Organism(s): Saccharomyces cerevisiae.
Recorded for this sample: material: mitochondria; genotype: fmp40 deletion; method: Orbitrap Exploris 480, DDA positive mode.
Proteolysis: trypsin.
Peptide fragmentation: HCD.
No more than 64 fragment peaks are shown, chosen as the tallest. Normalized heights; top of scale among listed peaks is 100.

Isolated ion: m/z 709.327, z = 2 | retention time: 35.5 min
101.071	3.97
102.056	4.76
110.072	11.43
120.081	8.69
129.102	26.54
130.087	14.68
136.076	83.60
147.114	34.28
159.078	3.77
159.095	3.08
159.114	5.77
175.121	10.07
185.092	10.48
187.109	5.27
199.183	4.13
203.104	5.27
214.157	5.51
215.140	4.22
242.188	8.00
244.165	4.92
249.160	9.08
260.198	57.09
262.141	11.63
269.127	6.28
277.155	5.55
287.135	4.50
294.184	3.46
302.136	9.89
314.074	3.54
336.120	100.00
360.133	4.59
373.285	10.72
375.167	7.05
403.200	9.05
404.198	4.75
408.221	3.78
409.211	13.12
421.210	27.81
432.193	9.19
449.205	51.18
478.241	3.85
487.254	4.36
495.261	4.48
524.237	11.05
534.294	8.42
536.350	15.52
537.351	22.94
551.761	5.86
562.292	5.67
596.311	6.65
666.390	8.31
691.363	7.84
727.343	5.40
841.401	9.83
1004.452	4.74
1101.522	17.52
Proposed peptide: TTNPYNMTSNFK [high]
PTMs: none
Monoisotopic mass: 1416.6344 Da
Bonds covered: 10 of 11
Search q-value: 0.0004
From protein: A-factor-processing enzyme (STE23, Q06010)
Location: 47-58
Protein's organism: Saccharomyces cerevisiae
Residues the ladder does not order: none
Labelled peaks:
101.071	3.97 none
102.056	4.76 none
110.072	11.43 none
120.081	8.69 imm. F
129.102	26.54 y1-H2O
130.087	14.68 y1-NH3
136.076	83.60 imm. Y
147.114	34.28 y1
159.078	3.77 none
159.095	3.08 none
159.114	5.77 none
175.121	10.07 none
185.092	10.48 b2-H2O
187.109	5.27 none
199.183	4.13 none
203.104	5.27 b2
214.157	5.51 none
215.140	4.22 none
242.188	8.00 none
244.165	4.92 none
249.160	9.08 none
260.198	57.09 none
262.141	11.63 none
269.127	6.28 none
277.155	5.55 y2-NH3
287.135	4.50 none
294.184	3.46 y2
302.136	9.89 none
314.074	3.54 none
336.120	100.00 none
360.133	4.59 none
373.285	10.72 none
375.167	7.05 int. NPY
403.200	9.05 none
404.198	4.75 none
408.221	3.78 y3
409.211	13.12 none
421.210	27.81 none
432.193	9.19 none
449.205	51.18 none
478.241	3.85 y4-NH3
487.254	4.36 none
495.261	4.48 y4
524.237	11.05 none
534.294	8.42 none
536.350	15.52 none
537.351	22.94 none
551.761	5.86 none
562.292	5.67 none
596.311	6.65 y5
666.390	8.31 none
691.363	7.84 none
727.343	5.40 y6
841.401	9.83 y7
1004.452	4.74 y8
1101.522	17.52 y9